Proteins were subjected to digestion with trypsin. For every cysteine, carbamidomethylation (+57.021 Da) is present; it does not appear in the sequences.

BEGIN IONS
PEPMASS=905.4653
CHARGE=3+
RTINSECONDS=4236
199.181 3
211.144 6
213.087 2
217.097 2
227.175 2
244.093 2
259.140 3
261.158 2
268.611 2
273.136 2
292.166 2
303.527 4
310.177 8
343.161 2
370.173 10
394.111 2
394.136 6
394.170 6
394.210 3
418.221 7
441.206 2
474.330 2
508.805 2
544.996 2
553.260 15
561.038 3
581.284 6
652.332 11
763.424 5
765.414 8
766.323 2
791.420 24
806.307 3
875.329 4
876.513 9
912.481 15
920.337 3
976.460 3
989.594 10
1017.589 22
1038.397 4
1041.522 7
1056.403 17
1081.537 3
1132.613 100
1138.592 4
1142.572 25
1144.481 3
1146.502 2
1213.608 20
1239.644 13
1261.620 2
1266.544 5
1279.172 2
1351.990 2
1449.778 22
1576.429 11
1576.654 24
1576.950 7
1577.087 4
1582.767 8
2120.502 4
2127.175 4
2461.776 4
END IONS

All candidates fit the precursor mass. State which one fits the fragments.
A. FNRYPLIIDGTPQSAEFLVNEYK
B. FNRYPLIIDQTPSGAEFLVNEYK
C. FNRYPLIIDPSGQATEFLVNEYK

(C)
Per candidate, the matched b and y ions number 13 for A, 13 for B and 15 for C.

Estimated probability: 99%
Explained peaks: 310.177 -> y2 +YK; 553.260 -> y4 +NE; 652.332 -> y5 +V; 765.414 -> y6 +L; 912.481 -> y7 +F; 1041.522 -> y8 +E; 1142.572 -> y9 +T; 1213.608 -> y10 +A; 1582.767 -> y14; 418.221 -> b3 +FNR; 581.284 -> b4 +Y; 791.420 -> b6 +PL; 1017.589 -> b8 +II; 1132.613 -> b9 +D; 1138.592 -> b20^2; 292.166 -> y2-H2O; 763.424 -> a6; 989.594 -> a8; 199.181 -> int LI-CO; 211.144 -> int PL; 213.087 -> int DP; 227.175 -> int LI; 244.093 -> int NE; 261.158 -> int FL; 343.161 -> int VNE; 370.173 -> int PSGQ; 441.206 -> int PSGQA
Likely co-fragmented peptide: YHNEDFSYPIPITSDGEYILTLK [z=3] - 474.330 -> y4; 806.307 -> b6; 1056.403 -> b8; 1239.644 -> y11; 1266.544 -> b10; 1449.778 -> y13